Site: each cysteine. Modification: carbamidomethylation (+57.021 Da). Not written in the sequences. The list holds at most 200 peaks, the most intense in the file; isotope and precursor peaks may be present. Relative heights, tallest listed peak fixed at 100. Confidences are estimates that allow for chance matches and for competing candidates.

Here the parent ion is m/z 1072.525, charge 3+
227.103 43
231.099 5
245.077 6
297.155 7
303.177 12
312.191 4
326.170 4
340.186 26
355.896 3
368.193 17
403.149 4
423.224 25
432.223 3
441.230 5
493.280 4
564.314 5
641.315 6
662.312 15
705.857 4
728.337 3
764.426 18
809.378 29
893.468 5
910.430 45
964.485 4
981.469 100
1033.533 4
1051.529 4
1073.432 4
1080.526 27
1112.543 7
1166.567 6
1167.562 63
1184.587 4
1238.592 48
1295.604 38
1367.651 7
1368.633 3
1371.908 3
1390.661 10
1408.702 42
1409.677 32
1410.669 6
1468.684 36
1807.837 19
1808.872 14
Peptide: APAQPVTVESADELPEITEASVATFTEEQR (98%)
Formula: C138H219N35O53 | Theoretical neutral mass: 3214.5517 Da | Matched intensity: 83% | Backbone bonds with an ion: 19 of 29 | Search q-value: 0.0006 | Precursor neutral mass: 3214.553 Da
Peaks accounted for: 227.10 (PE internal), 231.10 (TE internal), 245.08 (DE internal), 297.16 (PAQ internal), 303.18 (y2), 340.19 (ELP internal), 368.19 (b4), 432.22 (y3), 493.28 (PAQPV internal), 564.31 (b6), 641.32 (PEITEA internal), 662.31 (y5), 764.43 (b8), 809.38 (y6), 893.47 (b9), 910.43 (y7), 981.47 (y8), 1033.53 (b11-H2O), 1051.53 (b11), 1080.53 (y9), 1166.57 (b12), 1167.56 (y10), 1238.59 (y11), 1295.60 (b13), 1367.65 (y12), 1390.66 (b14-H2O), 1408.70 (b14), 1468.68 (y13), 1807.84 (y16)

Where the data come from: Sample species: Verticillium dahliae JR2. The sample: strain: JR2; material: mycelium; medium: potato dextrose medium; time: 72 h growth; extract: GFP-Trap affinity pull-down. Protease: trypsin. Instrument | Q Exactive HF. Fragments with a clear isotope pattern were recalculated as singly charged ions.